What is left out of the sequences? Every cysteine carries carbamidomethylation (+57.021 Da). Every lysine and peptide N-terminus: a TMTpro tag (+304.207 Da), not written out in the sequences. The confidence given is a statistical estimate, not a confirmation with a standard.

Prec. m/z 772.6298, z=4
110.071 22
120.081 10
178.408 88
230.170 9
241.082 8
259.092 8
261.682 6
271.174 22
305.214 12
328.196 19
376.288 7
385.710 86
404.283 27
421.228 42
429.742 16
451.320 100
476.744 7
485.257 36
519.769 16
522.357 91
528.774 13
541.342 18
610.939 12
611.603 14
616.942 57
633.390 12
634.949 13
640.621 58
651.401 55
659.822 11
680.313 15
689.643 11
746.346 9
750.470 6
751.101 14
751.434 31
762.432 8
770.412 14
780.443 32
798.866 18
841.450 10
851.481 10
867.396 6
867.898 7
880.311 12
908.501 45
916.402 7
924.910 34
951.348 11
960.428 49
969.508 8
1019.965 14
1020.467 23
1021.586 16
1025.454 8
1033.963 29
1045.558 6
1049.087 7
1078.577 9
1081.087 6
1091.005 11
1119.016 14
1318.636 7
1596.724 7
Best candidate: VHNDAQSFDYDHDAFLGAEEAK [near certain]
Modified residues: only the fixed ones
Chemical formula: C124[13C]14H201N31[15N]4O45
Theoretical neutral mass: 3086.4867 Da
Precursor error: +1.1 ppm
Intensity explained: 78%
Bonds covered: 19 of 21
Organism: Homo sapiens
Observed mass: 3086.490 Da
Identified fragments: 451.320 = y1, 522.357 = y2, 261.682 = y2²⁺, 651.401 = y3, 780.443 = y4, 851.481 = y5, 908.501 = y6, 1021.586 = y7, 404.283 = b1, 541.342 = b2, 271.174 = b2²⁺, 328.196 = b3²⁺, 770.412 = b4, 385.710 = b4²⁺, 841.450 = b5, 421.228 = b5²⁺, 969.508 = b6, 485.257 = b6²⁺, 528.774 = b7²⁺, 1318.636 = b9, 659.822 = b9²⁺, 1596.724 = b11, 798.866 = b11²⁺, 867.396 = b12²⁺, 924.910 = b13²⁺, 616.942 = b13³⁺, 960.428 = b14²⁺, 640.621 = b14³⁺, 1033.963 = b15²⁺, 689.643 = b15³⁺, 1119.016 = b17²⁺, 746.346 = b17³⁺, 633.390 = y3-H2O, 762.432 = y4-H2O, 476.744 = b6-NH3²⁺, 519.769 = b7-H2O²⁺, 916.402 = b13-NH3²⁺, 1025.454 = b15-NH3²⁺, 376.288 = a1, 241.082 = internal EE-H2O, 259.092 = internal EE, 110.071 = Imm-H, 120.081 = Imm-F, 305.214 = whole tag, 867.898 = b12²⁺ 13C

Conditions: Sample source (organism): Homo sapiens. Conditions of this sample: strain: HCT116; material: cell lysate; extract: soluble fraction after 48-58 °C heat gradient; multiplexed treatments: water control, O-acetyl-ADP-ribose, ADP-ribose, nicotinamide, NAD, AMP (1 mM each). Digestion of the proteins employed trypsin. How were the spectra acquired? On Orbitrap Fusion Lumos, using HCD.